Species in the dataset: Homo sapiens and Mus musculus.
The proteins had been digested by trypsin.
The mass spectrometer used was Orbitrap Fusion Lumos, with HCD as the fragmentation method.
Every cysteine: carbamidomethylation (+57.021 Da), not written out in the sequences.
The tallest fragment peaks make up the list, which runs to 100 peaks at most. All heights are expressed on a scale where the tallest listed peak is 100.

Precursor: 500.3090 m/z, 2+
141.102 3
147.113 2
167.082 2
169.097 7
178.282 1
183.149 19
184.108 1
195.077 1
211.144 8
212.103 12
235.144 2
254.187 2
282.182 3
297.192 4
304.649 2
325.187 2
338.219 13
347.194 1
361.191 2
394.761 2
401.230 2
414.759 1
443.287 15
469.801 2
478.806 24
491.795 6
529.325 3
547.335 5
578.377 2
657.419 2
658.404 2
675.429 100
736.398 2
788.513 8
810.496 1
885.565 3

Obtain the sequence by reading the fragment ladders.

At charge 2+, a precursor m/z of 500.3090 gives a neutral mass of 998.603 Da.

From the C-terminus, the y series, with water plus one proton (19.018) as its origin:
y1 147.113: +128.095 = K
y? 578.377: +431.264 = an unread stretch
y? 675.429: +97.052 = P
y? 788.513: +113.084 = L/I
y? 885.565: +97.052 = P
From the last y ion up to MH+: 114.05 = possibly N, or G + G

Beginning at a proton (1.007), read the b ions from the N-terminus:
b2 212.103: +211.096 = a gap consistent with N + P
b3 325.187: +113.084 = L/I

These steps get as far as {114.05}PLP{431.264}K, leaving the gaps open. L stands for leucine or isoleucine, which have the same mass.

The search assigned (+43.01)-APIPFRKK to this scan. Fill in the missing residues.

- (+43.01)-A: calculated 114.043, observed 114.05
- FRK: calculated 431.264, observed 431.264
Whole peptide: calculated 998.603 Da, measured 998.603.

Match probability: 85%
Ions assigned: 147.113 [y1], 183.149 [int(PI-CO)], 184.108 [a2], 211.144 [int(PI)], 212.103 [b2], 297.192 [a3], 325.187 [b3], 338.219 [y5++], 394.761 [y6++], 401.230 [int(PFR)], 443.287 [y7++], 491.795 [precursor-NH3++], 529.325 [int(PFRK)], 578.377 [y4], 658.404 [y5-NH3], 675.429 [y5], 788.513 [y6], 885.565 [y7]